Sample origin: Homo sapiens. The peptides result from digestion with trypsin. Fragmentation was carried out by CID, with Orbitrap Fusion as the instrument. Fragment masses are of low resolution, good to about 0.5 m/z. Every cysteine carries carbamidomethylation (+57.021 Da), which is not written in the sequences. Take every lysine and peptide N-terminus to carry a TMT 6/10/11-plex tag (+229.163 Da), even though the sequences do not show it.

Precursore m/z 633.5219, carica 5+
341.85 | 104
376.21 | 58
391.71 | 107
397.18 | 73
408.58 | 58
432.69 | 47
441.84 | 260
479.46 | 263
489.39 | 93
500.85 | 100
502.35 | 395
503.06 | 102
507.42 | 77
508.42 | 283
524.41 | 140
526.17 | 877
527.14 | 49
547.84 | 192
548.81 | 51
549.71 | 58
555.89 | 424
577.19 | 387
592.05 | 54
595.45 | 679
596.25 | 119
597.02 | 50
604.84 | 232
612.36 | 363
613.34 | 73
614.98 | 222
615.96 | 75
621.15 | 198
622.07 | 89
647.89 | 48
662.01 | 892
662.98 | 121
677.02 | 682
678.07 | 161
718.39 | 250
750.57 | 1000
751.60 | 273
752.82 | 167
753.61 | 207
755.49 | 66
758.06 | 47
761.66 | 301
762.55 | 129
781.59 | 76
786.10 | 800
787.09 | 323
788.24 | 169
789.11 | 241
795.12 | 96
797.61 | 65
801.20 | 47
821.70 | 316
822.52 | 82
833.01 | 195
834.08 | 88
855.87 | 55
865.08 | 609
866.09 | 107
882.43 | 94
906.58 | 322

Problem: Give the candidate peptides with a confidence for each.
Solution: HGEEVTPEDVLSAAM(ox)YPDVFAHFK
Match confidence: 99%

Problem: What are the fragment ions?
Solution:
376.21,y1 +K
489.39,y6^2
595.45,y8^2 +PD
677.02,y9^2 +Y
750.57,y10^2 +M(ox)
786.10,y11^2 +A
821.70,y12^2 +A
865.08,y13^2 +S
577.19,y13^3
614.98,y14^3 +L
341.85,b4^2
781.59,b5 +V
882.43,b6 +T
441.84,b6^2
612.36,b9^2 +PED
662.01,b10^2 +V
718.39,b11^2 +L
797.61,b13^2 +SA
833.01,b14^2 +A
906.58,b15^2 +M(ox)
761.66,y18^3 or b12^2

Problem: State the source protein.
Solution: Pyruvate carboxylase, mitochondrial (PC, P11498), residues 998 to 1021.